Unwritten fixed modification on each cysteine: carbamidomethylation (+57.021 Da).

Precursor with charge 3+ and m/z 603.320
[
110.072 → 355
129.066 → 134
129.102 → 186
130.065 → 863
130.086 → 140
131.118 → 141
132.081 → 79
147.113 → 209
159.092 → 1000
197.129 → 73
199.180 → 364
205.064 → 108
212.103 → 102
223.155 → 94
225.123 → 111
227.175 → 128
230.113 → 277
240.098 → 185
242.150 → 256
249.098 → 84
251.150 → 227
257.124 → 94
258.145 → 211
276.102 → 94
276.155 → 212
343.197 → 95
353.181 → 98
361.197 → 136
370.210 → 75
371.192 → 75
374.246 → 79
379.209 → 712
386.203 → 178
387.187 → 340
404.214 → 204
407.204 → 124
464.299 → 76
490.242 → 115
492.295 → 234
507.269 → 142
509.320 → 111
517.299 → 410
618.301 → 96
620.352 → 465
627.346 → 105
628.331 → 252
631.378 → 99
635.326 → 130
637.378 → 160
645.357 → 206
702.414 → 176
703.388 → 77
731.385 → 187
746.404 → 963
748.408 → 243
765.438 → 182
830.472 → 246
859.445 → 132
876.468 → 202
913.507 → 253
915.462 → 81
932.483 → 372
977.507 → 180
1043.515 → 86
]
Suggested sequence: LQHLQQQWTQLQEK (secure, 99%)
Formula: C80H126N24O24 | Share of listed intensity explained: 69% | Cleavages seen: 12 of 13 | Protein's organism: Spodoptera frugiperda | Measured neutral mass: 1806.938 Da | Order not fixed by the main ion series: L1-Q2
Matched peaks:
mz,ion
159.092,W immonium
746.404,y6
379.209,b3
620.352,b5
517.299,y4
932.483,y7
110.072,H immonium
387.187,y3-NH3
230.113,internal TQ
242.150,b2
628.331,y5-NH3
748.408,b6
492.295,b4
251.150,internal HL
276.155,y2
258.145,y2-H2O
147.113,y1
645.357,y5
404.214,y3
876.468,b7
731.385,b6-NH3
129.102,y1-H2O
386.203,y3-H2O
507.269,internal QHLQ
130.086,y1-NH3
361.197,b3-H2O
859.445,b7-NH3
225.123,b2-NH3
627.346,y5-H2O
212.103,internal TQ-H2O
353.181,internal LQE-H2O
343.197,internal TQL
223.155,internal HL-CO
257.124,internal QQ
1043.515,y8-NH3
915.462,y7-NH3
464.299,a4
370.210,internal LQQ
371.192,internal LQE

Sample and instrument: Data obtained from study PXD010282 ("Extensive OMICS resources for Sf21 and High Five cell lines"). The study covers Spodoptera frugiperda and Trichoplusia ni. Conditions of this sample: strain: Sf21; material: cells; extract: tryptic peptides, high pH reversed-phase prefractionated; method: MaxQuant Andromeda peak list, HCD FTMS. Digested with trypsin. Fragment peaks have been charge-reduced to 1+ wherever their charge could be determined.